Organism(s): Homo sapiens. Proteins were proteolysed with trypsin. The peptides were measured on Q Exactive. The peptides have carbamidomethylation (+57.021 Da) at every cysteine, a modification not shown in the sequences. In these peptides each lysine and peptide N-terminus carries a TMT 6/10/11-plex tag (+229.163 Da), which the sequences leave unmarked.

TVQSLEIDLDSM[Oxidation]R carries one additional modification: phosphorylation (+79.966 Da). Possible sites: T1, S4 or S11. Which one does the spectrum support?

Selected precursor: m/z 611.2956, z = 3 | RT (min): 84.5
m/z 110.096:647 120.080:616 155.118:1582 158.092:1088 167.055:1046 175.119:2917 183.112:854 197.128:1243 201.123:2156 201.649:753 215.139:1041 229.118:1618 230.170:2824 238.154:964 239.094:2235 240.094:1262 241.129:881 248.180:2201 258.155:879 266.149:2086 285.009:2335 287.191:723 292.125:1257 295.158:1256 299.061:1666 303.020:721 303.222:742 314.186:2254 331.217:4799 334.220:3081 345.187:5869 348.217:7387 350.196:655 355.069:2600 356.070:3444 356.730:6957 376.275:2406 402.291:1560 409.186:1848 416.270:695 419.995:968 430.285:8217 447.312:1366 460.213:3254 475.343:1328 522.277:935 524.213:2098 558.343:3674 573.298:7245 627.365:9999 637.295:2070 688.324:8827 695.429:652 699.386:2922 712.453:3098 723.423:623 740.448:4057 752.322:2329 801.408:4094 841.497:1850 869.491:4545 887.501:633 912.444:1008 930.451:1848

What is seen for b1 at 331.217, b2 at 430.285 and b3 at 558.343 fits S4 and does not fit T1. Judged by y4 at 524.213, y5 at 637.295 and y6 at 752.322, the fit is to S4 and not to S11. TVQS[Phospho]LEIDLDSM[Oxidation]R, with S4 as the site.

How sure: 99%
Peak annotations: y1-NH3 at 158.092, y1 at 175.119, tag ion at 230.170, y2-CH4SO at 258.155, a1 at 303.222, b1 at 331.217, y3-CH4SO at 345.187, a2 at 402.291, y3 at 409.186, b2 at 430.285, y4-CH4SO at 460.213, y4 at 524.213, b3 at 558.343, y5-CH4SO at 573.298, b4-H3PO4 at 627.365, y5 at 637.295, y6-CH4SO at 688.324, b5-H3PO4 at 740.448, y6 at 752.322, y7-CH4SO at 801.408, b6-H3PO4 at 869.491, y8-CH4SO at 930.451